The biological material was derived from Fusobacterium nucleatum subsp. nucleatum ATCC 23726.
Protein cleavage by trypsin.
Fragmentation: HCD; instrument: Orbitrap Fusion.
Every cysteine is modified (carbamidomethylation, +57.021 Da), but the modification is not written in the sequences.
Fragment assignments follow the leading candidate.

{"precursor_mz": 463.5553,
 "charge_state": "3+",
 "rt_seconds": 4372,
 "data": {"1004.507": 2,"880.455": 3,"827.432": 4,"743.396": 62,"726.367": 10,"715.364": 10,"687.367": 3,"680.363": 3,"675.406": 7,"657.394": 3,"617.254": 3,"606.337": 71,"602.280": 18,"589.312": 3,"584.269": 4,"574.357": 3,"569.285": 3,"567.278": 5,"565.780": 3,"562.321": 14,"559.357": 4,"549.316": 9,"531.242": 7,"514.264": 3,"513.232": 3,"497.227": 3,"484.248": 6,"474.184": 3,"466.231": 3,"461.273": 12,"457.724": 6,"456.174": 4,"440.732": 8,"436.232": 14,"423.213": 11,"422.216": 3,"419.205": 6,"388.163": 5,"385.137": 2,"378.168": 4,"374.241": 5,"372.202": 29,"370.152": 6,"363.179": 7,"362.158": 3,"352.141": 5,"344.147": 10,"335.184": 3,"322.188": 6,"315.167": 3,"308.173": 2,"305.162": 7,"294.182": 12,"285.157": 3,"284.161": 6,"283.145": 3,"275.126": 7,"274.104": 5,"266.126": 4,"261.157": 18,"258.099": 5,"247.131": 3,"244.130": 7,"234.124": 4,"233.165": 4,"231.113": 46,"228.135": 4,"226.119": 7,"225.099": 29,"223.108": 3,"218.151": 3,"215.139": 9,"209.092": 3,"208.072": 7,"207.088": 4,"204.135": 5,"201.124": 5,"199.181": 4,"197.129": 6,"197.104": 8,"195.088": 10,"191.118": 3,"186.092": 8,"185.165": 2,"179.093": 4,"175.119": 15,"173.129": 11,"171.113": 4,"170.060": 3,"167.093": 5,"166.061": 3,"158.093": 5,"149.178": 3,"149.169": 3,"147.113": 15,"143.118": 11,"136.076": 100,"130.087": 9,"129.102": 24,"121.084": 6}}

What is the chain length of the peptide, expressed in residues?
11 residues.

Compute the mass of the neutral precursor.
1387.644 Da, obtained as 3 × (m/z − 1.00728).

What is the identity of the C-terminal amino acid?
R, arginine.

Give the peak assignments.
175.12 -> y1, 322.19 -> y2, 436.23 -> y3, 549.32 -> y4, 606.34 -> y5, 743.40 -> y6, 372.20 -> y6++, 880.46 -> y7, 440.73 -> y7++, 484.25 -> y8++, 565.78 -> y9++, 158.09 -> y1-NH3, 305.16 -> y2-NH3, 419.21 -> y3-NH3, 589.31 -> y5-NH3, 726.37 -> y6-NH3, 231.11 -> a2, 143.12 -> int GL-CO, 167.09 -> int HG-CO, 171.11 -> int GL, 195.09 -> int HG, 197.10 -> int SH-CO, 207.09 -> int SH-H2O, 225.10 -> int SH, 228.14 -> int LN, 247.13 -> int HH-CO, 275.13 -> int HH, 285.16 -> int GLN, 308.17 -> int HGL, 344.15 -> int SHH-H2O, 362.16 -> int SHH, 370.15 -> int YSH-H2O, 388.16 -> int YSH, 422.22 -> int HGLN, 136.08 -> imm Y

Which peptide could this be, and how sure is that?
[-17.0265]-QFYSHHGLNFR
Probability: 0.99
Next best: none in contention

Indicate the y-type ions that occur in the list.
y1, y2, y3, y4, y5, y6, y7, y8 and y9.

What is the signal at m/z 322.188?
That's y2 at m/z 322.188, in other words the last 2 residues (FR), charge 1+.

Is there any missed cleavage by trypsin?
There are none.

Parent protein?
Penicillin-binding protein, 1A family (HMPREF0397_2079, D5RFU4), residues 91 to 101.